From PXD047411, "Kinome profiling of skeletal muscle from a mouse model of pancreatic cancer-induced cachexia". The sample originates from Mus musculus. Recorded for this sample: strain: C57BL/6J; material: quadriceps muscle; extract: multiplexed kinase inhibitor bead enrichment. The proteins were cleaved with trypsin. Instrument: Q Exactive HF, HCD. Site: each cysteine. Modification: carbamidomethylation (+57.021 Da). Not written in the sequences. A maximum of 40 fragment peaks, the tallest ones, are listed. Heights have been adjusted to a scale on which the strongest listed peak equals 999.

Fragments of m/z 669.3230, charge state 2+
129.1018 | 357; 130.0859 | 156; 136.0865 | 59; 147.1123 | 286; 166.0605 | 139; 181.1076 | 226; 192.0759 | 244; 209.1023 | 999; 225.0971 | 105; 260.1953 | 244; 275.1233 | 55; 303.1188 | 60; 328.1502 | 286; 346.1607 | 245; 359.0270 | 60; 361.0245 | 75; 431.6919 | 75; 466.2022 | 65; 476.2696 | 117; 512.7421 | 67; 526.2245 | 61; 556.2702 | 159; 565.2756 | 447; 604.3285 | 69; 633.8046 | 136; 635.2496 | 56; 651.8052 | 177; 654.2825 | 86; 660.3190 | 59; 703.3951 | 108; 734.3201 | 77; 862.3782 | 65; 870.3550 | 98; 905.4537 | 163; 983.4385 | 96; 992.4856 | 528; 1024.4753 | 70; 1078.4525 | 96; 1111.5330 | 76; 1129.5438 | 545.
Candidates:
1. AHHSSDVQSELK	99%
Modifications: none
Calculated mass: 1336.6371 Da
Precursor error: -4.3 ppm
Share of listed intensity explained: 82%
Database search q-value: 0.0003
From protein: Nebulin (Neb, A0A571BF58)
Position in protein: 4962-4973
Protein's organism: Mus musculus
Measured neutral mass: 1336.631 Da
What each peak is: 209.10 is b2 | 1129.54 is y10 | 992.49 is y9 | 565.28 is y10(2+) | 129.10 is y1-H2O | 147.11 is y1 | 328.15 is b3-H2O | 346.16 is b3 | 260.20 is y2 | 181.11 is a2 | 905.45 is y8 | 556.27 is y10-H2O(2+) | 130.09 is y1-NH3 | 633.80 is y11(2+) | 476.27 is y4 | 703.40 is y6 | 225.10 is int(HS) | 1078.45 is b10 | 734.32 is b7 | 1111.53 is y10-H2O | 431.69 is b8(2+) | 604.33 is y5 | 862.38 is b8 | 466.20 is b9-H2O(2+) | 660.32 is precursor-H2O(2+) | 635.25 is b6 | 275.12 is int(HH)